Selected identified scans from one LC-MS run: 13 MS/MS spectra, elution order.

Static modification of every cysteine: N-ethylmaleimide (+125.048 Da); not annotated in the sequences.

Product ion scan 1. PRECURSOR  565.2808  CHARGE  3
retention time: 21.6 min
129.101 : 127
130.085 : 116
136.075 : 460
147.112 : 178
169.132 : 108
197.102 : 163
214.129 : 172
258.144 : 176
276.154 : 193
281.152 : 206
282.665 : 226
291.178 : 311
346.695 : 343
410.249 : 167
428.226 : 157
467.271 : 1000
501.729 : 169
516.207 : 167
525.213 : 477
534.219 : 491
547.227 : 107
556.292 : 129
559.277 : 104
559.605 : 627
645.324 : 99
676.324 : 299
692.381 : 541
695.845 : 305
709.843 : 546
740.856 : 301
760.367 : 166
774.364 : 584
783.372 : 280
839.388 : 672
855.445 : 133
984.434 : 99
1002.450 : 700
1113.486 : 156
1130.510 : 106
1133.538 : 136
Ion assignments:
129.101  y1-H2O
130.085  y1-NH3
136.075  imm. Y
147.112  y1
197.102  b2-NH3
214.129  b2
258.144  y2-H2O
276.154  y2
281.152  y4(2+)
282.665  b6(2+)
346.695  b7(2+)
410.249  b4
428.226  b8(2+)
467.271  b5
501.729  y7(2+)
559.277  precursor-H2O(3+)
559.605  precursor-NH3(3+)
645.324  b11(2+)
676.324  y5
692.381  b7
709.843  b12(2+)
740.856  y12(2+)
774.364  b13(2+)
839.388  y6
855.445  b8
984.434  y7-H2O
1002.450  y7
1113.486  y8-NH3
1130.510  y8
1133.538  b10
Ranked matches:
* GRPVGPQYYDREEK (confidence 99%)

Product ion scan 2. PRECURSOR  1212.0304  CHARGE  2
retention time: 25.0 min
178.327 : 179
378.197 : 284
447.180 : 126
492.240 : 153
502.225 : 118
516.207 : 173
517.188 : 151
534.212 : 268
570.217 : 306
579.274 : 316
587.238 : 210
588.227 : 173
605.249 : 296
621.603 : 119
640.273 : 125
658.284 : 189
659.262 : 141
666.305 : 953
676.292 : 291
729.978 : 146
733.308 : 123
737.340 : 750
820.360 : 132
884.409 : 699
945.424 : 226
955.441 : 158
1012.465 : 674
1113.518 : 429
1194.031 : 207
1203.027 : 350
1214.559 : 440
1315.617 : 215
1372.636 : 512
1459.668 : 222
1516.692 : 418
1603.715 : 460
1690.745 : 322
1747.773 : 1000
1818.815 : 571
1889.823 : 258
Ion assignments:
378.197  y4
492.240  y5
516.207  b6-H2O
517.188  b6-NH3
534.212  b6
579.274  y6
587.238  b7-H2O
588.227  b7-NH3
605.249  b7
658.284  b8-H2O
659.262  b8-NH3
666.305  y7
676.292  b8
733.308  b9
737.340  y8
884.409  y9
945.424  y22(2+)
955.441  y10
1012.465  y11
1113.518  y12
1203.027  precursor-H2O(2+)
1214.559  y13
1315.617  y14
1372.636  y15
1459.668  y16
1516.692  y17
1603.715  y18
1690.745  y19
1747.773  y20
1818.815  y21
1889.823  y22
Ranked matches:
* SSSSNAAAGSSGSGTTTGAFASSNGSSK (confidence 99%)

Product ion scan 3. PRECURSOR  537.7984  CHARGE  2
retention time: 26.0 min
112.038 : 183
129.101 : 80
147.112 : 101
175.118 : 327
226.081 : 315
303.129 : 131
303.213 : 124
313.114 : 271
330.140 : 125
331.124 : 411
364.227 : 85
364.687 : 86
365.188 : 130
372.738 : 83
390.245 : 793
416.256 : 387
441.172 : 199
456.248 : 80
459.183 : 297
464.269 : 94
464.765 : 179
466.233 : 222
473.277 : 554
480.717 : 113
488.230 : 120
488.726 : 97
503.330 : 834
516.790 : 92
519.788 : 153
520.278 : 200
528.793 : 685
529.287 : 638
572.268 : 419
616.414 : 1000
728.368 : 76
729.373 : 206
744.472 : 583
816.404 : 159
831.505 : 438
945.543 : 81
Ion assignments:
175.118  y1
226.081  b2-H2O
303.129  a3
303.213  y2
313.114  b3-H2O
330.140  int. NSQ
331.124  b3
364.227  y6-NH3(2+)
372.738  y6(2+)
390.245  y3
416.256  y7(2+)
441.172  b4-H2O
459.183  b4
464.269  y8-H2O(2+)
464.765  y8-NH3(2+)
473.277  y8(2+)
503.330  y4
528.793  precursor-H2O(2+)
529.287  precursor-NH3(2+)
572.268  b5
616.414  y5
744.472  y6
831.505  y7
945.543  y8
Ranked matches:
* [Acetyl]-SNSQLISKR (confidence 99%)

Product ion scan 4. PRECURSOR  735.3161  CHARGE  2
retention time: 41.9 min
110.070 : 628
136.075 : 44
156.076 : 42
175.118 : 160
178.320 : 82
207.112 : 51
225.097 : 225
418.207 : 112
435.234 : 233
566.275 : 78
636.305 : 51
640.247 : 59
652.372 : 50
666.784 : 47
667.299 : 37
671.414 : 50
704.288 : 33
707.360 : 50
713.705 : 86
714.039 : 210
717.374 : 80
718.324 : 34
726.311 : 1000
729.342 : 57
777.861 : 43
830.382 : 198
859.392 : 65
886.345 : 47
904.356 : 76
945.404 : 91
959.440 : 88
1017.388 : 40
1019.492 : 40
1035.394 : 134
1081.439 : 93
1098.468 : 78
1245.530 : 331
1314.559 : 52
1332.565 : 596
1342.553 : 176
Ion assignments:
110.070  imm. H
136.075  imm. Y
175.118  y1
225.097  b2
418.207  y3-NH3
435.234  y3
566.275  y4
640.247  b5
666.784  y10(2+)
726.311  precursor-H2O(2+)
729.342  y5
830.382  y6
886.345  b7-H2O
904.356  b7
945.404  y7
1017.388  b8-H2O
1035.394  b8
1081.439  y8-NH3
1098.468  y8
1245.530  y9
1314.559  y10-H2O
1332.565  y10
Ranked matches:
* HSFH[Oxidation]DTYMPYR (confidence 99%)

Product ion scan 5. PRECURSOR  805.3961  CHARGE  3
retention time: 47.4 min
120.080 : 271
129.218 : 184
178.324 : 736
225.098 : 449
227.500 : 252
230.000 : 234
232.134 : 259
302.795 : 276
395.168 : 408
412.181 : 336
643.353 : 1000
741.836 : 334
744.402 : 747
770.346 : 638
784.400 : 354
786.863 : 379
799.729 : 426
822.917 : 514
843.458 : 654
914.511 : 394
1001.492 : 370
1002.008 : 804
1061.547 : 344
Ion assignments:
120.080  imm. F
225.098  b2
395.168  b4-H2O
412.181  int. PGQE
643.353  y6
741.836  b14-H2O(2+)
744.402  y7
770.346  b7
799.729  precursor-NH3(3+)
822.917  y16(2+)
843.458  y8
914.511  y9
1001.492  y19(2+)
Ranked matches:
* SHSTPM[Oxidation]LPGQEATFAVTPADGRK (confidence 90%)

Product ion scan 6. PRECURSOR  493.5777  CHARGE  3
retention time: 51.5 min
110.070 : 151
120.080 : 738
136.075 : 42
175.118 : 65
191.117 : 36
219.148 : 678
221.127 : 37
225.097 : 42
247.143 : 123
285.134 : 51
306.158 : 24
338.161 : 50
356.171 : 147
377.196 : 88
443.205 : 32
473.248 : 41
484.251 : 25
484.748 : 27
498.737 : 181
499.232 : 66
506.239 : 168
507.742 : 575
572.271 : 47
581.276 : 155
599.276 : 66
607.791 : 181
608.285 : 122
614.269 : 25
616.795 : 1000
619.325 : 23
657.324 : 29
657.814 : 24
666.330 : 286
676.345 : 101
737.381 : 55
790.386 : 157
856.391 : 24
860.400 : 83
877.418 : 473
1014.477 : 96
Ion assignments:
110.070  imm. H
120.080  imm. F
175.118  y1
219.148  a2
225.097  int. HS
247.143  b2
285.134  int. FH
306.158  y2
356.171  int. AFH
377.196  y3
443.205  int. AFHS
498.737  y9-H2O(2+)
499.232  y9-NH3(2+)
506.239  y4
507.742  y9(2+)
572.271  y10-H2O(2+)
581.276  y10(2+)
607.791  y11-H2O(2+)
608.285  y11-NH3(2+)
616.795  y11(2+)
619.325  y5
657.324  y12-H2O(2+)
657.814  y12-NH3(2+)
666.330  y12(2+)
676.345  y6
790.386  y7
860.400  b8
877.418  y8
1014.477  y9
Ranked matches:
* FVAFHSNGLEAMR (confidence 99%)

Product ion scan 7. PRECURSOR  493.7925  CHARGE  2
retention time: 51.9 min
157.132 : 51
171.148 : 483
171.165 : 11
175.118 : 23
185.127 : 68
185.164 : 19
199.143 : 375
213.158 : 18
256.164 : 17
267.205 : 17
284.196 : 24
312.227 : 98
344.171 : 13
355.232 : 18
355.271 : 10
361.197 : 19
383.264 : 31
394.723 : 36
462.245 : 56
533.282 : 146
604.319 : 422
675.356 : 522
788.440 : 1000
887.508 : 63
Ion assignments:
157.132  int. LA-CO
171.148  a2
175.118  y1
185.127  int. LA
185.164  int. VL-CO
199.143  b2
213.158  int. VL
256.164  int. LAA
284.196  int. VLA
312.227  b3
344.171  y2-NH3
355.232  int. VLAA
355.271  a4
361.197  y2
383.264  b4
394.723  y7(2+)
462.245  y3
533.282  y4
604.319  y5
675.356  y6
788.440  y7
887.508  y8
Ranked matches:
* VVLAAATWR (confidence 99%)

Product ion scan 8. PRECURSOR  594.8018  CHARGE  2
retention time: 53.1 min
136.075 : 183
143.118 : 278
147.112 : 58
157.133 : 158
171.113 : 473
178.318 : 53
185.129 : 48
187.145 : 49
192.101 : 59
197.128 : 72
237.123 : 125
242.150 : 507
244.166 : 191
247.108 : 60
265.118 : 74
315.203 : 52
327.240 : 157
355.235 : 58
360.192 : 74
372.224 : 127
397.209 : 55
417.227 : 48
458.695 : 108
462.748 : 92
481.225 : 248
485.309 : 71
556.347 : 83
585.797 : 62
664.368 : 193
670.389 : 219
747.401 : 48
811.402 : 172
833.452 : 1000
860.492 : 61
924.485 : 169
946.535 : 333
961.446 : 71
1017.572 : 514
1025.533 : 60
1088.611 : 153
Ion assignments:
136.075  imm. Y
147.112  y1
237.123  a2
247.108  b2-H2O
265.118  b2
360.192  b3-H2O
397.209  y3
462.748  y8(2+)
585.797  precursor-H2O(2+)
664.368  y6
747.401  y7-CH4SO
811.402  y7
860.492  y8-CH4SO
924.485  y8
1025.533  y9
Ranked matches:
* YTLM[Oxidation]GPLSYK (confidence 99%)

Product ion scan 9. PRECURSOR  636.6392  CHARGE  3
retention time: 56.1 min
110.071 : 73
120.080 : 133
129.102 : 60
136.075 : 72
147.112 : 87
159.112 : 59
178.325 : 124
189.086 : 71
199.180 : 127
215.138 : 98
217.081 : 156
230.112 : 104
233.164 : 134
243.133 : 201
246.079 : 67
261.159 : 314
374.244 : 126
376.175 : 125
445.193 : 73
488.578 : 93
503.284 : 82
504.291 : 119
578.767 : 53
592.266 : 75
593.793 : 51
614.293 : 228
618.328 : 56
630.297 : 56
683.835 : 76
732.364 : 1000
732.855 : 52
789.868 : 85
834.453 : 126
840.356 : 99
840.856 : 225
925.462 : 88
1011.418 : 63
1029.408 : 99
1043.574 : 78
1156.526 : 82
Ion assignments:
110.071  imm. H
129.102  y1-H2O
147.112  y1
189.086  a2
217.081  b2
445.193  b4
578.767  y10(2+)
683.835  y12(2+)
732.364  y13(2+)
789.868  y14(2+)
1156.526  y10
Ranked matches:
* TDLDPPLPTHEDEVAMK (confidence 90%)

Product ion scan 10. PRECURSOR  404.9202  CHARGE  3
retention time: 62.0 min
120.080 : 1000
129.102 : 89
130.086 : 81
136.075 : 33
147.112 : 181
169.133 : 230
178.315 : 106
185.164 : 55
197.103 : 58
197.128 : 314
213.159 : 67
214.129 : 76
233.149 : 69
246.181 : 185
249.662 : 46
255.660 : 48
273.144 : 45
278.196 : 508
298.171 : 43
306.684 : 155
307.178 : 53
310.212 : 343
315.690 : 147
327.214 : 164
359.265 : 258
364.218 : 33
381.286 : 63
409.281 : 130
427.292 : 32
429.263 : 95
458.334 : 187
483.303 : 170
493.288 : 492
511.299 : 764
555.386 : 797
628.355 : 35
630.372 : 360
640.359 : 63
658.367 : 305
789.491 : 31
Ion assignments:
120.080  imm. F
129.102  y1-H2O
130.086  y1-NH3
147.112  y1
169.133  int. PV-CO
185.164  int. VI-CO
197.103  b2-NH3
197.128  int. PV
213.159  int. VI
214.129  b2
246.181  y2
278.196  y5(2+)
310.212  int. PVI
327.214  b3
359.265  y3
409.281  int. PVIV
458.334  y4
483.303  a5
493.288  b5-H2O
511.299  b5
555.386  y5
630.372  a6
640.359  b6-H2O
658.367  b6
789.491  y7
Ranked matches:
* GRLPSFPVIVK (confidence 99%)

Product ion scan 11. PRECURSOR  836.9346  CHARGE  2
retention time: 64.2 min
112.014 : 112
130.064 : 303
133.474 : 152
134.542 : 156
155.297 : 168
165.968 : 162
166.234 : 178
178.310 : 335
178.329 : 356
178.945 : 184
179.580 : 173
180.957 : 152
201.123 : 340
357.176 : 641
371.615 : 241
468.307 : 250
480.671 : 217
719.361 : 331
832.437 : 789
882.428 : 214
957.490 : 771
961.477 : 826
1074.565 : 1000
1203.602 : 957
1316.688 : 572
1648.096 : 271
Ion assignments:
201.123  a2
357.176  b3
719.361  y6
832.437  y7
961.477  y8
1074.565  y9
1203.602  y10
1316.688  y11
Ranked matches:
* VEQLELELTDEQVK (confidence 90%)

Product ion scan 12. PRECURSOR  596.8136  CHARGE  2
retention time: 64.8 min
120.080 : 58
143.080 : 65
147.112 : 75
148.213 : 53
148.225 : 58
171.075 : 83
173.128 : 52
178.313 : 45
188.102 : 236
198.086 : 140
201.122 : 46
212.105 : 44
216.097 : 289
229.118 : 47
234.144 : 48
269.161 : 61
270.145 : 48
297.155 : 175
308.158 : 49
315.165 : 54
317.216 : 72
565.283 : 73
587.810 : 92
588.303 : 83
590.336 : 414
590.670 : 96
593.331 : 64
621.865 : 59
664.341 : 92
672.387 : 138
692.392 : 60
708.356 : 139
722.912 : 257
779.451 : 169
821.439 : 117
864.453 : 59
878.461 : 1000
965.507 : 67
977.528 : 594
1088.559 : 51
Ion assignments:
120.080  imm. F
147.112  y1
173.128  int. TV-CO
188.102  a2
198.086  b2-H2O
201.122  int. TV
216.097  b2
229.118  int. LD
297.155  b3-H2O
315.165  b3
317.216  y3
587.810  precursor-H2O(2+)
588.303  precursor-NH3(2+)
593.331  y5
708.356  y6
821.439  y7
878.461  y8
977.528  y9
Ranked matches:
* NTVGLDFEGLK (confidence 99%)

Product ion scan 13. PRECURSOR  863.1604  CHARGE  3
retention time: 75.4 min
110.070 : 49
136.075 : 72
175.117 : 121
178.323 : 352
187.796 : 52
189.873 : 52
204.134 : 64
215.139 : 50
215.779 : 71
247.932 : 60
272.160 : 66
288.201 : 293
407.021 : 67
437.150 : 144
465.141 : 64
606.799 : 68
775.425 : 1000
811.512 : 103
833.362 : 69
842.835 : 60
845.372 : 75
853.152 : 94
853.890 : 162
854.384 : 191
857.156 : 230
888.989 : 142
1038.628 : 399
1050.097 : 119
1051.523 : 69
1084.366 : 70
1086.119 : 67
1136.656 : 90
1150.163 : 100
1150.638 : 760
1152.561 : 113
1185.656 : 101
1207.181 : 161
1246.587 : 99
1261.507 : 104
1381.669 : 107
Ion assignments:
175.117  y1
272.160  b3
288.201  y2
775.425  b15(2+)
857.156  precursor-H2O(3+)
888.989  b17(2+)
1038.628  y9
1050.097  y19-NH3(2+)
1086.119  b21(2+)
1150.638  b22(2+)
1185.656  y22-NH3(2+)
1207.181  b23(2+)
Ranked matches:
* SLASIAARPRPSINDVQPILAELR (confidence 90%)

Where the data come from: Organisms in this study: Yarrowia lipolytica and Rhodotorula toruloides. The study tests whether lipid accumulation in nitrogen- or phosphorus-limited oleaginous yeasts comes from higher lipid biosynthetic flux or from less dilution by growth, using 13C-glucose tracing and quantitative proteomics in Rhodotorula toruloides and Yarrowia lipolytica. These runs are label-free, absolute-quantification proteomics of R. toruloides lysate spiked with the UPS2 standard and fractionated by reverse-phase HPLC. Sample details: strain: IFO0880; material: cells; method: label-free data-dependent acquisition, Orbitrap Fusion Lumos. The peptides come from proteins digested with trypsin. Note that fragmentation was by HCD.